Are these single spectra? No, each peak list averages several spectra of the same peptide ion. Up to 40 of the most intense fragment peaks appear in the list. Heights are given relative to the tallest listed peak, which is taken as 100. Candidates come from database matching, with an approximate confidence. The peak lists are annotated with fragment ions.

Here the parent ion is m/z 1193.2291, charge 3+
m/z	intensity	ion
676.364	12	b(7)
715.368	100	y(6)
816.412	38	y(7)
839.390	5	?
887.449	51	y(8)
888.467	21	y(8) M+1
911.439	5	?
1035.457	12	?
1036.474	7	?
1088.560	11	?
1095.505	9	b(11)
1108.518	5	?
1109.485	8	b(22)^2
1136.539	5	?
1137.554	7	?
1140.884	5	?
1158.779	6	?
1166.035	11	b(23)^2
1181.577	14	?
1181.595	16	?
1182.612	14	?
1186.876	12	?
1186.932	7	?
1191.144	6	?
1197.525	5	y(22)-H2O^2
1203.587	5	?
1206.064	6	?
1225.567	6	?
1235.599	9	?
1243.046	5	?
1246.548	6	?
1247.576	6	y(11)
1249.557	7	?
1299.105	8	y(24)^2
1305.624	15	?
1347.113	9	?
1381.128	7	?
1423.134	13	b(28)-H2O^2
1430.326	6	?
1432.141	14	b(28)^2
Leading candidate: HTAPGVLSM(ox)ANAGPN(deam)TN(deam)GSQFFIC(cam)TVATPWLDGK - 25%; alternatively HTAPGVLSM(ox)ANAGPNTN(deam)GSQ(deam)FFIC(cam)TVATPWLDGK - 15%; alternatively HTAPGVLSM(ox)AN(deam)AGPNTN(deam)GSQFFIC(cam)TVATPWLDGK - 10%
Too few site-determining ions to place the modification firmly.

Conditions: Species: Zea mays. How were the ions fragmented? By CID.